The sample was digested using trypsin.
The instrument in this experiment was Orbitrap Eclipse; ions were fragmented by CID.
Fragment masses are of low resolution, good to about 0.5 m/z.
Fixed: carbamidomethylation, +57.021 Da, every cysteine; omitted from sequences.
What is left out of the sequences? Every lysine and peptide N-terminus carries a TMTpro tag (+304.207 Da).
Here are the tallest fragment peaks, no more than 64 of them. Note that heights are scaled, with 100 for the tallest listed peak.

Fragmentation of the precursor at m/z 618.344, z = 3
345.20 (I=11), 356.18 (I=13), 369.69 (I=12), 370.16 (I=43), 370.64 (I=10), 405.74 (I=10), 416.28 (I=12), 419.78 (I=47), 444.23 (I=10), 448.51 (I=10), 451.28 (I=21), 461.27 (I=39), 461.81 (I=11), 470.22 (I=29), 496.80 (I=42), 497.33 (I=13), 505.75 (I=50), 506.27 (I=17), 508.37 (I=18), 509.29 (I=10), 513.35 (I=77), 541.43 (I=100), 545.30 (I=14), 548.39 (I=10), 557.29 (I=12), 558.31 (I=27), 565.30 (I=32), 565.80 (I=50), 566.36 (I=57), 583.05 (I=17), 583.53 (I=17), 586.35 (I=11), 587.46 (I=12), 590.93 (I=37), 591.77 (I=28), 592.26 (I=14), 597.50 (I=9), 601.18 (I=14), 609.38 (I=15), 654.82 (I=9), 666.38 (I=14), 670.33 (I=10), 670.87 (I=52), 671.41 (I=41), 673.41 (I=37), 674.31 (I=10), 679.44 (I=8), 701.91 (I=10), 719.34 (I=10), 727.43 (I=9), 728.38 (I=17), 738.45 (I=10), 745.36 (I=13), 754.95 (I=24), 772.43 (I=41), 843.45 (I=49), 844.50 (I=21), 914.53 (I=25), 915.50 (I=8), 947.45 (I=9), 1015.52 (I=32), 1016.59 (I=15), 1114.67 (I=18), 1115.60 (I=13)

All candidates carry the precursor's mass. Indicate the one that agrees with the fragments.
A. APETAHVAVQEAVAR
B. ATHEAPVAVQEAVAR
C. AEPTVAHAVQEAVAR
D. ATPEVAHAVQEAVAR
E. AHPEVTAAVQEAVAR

Pick E, AHPEVTAAVQEAVAR. b and y ion matches: 12 for A, 12 for B, 12 for C, 12 for D and 22 for E.

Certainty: 0.99
What each peak is: y3 (345.20) | b4^2+ (370.16) | y4 (416.28) | b5^2+ (419.78) | b7-H2O^2+ (496.80) | b7^2+ (505.75) | y10^2+ (508.37) | b2 (513.35) | b8^2+ (541.43) | y5 (545.30) | y11^2+ (558.31) | b9^2+ (590.93) | b10^2+ (654.82) | y13^2+ (670.87) | y6 (673.41) | y6 isotope (674.31) | b11^2+ (719.34) | b12^2+ (754.95) | y7 (772.43) | y8 (843.45) | y8 isotope (844.50) | y9 (914.53) | y9 isotope (915.50) | y10 (1015.52) | y10 isotope (1016.59) | y11 (1114.67) | y11 isotope (1115.60)